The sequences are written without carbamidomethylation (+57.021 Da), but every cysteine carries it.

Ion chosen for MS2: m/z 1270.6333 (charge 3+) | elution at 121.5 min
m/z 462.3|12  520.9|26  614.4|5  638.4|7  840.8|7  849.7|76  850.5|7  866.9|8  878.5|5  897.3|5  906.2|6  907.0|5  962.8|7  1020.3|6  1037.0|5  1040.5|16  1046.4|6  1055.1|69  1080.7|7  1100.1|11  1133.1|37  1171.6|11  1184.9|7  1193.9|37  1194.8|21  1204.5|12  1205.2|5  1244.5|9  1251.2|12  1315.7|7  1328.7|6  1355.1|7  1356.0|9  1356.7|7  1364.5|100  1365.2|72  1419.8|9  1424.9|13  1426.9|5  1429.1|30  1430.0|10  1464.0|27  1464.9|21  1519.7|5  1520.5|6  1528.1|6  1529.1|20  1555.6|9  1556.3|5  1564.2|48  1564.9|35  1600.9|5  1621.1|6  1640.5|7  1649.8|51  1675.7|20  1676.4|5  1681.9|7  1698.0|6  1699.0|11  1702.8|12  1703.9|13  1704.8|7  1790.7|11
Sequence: VTVDVGIAEAKPEDYDALLIPGGFSPDHLRGDTEGR (confidence 90%)
Modified residues: none; Error: -3.3 ppm; Intensity explained: 41%; Bond coverage: 15 of 35; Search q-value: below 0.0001; Organism: Staphylococcus aureus; Observed mass: 3808.878 Da; Order not shown by the fragments: V1-G6, A10-K11, Y15-D16, A17-L18, G22-D27, H28-D32, T33-R36
Fragment matches: 462.3 [y4] | 1040.5 [y9] | 520.9 [y9^2] | 1600.9 [y15] | 1698.0 [y16] | 849.7 [y16^2] | 906.2 [y17^2] | 962.8 [y18^2] | 1251.2 [y23^2] | 1315.7 [y24^2] | 1364.5 [y25^2] | 1464.0 [y27^2] | 1528.1 [y28^2] | 1564.2 [y29^2] | 1080.7 [y30^3] | 1424.9 [b14] | 1702.8 [b16] | 1193.9 [y22^2 or b34^3] | 1703.9 [b16 isotope]

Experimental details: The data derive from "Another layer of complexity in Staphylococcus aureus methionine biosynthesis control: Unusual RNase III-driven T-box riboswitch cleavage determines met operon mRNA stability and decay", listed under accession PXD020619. The sample was sourced from Staphylococcus aureus subsp. aureus str. Newman. Sample details: strain: Newman; material: cells; medium: chemically defined medium without methionine; treatment: methionine addition after methionine deprivation; dose: 10 mM methionine; time: 240 min after methionine addition; method: Orbitrap Elite, label-free. Proteolysis: trypsin. Precursors were fragmented using CID. MS2 resolution: low (0.5 m/z tolerance).